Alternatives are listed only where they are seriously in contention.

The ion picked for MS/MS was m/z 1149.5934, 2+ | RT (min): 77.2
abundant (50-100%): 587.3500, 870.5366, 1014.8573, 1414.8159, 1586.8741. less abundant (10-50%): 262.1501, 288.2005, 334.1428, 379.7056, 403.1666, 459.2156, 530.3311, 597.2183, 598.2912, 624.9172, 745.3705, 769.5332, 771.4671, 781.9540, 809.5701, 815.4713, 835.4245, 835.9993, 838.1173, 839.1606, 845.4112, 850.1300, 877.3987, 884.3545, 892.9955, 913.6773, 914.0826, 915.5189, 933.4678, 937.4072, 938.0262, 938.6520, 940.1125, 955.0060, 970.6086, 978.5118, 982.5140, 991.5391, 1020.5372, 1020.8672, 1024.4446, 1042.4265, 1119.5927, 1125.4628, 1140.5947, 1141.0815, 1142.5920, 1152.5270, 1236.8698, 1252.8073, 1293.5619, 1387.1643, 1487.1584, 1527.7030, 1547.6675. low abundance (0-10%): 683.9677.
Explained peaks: 288.2005 y2 +LR, 530.3311 y4 +EL, 587.3500 y5 +G, 771.4671 y7 +LA, 870.5366 y8 +V, 1414.8159 y14, 1586.8741 y16 +GD, 884.3545 b8, 1042.4265 b10 +GT, 1527.7030 b15, 1125.4628 b11-H2O, 1140.5947 p-H2O²⁺, 1141.0815 p-NH3²⁺
Plausible peptides:
1) (+26.02)-VQDDEVGDGTTSVVVLAGELLR (35%)
Neutral mass: 2297.172 Da

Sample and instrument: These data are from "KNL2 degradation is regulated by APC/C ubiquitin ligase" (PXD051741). Source organism: Arabidopsis thaliana. The sample: extract: IgG bead affinity purification, in-gel tryptic digest. Protein cleavage by trypsin. The experiment used maXis as its mass spectrometer.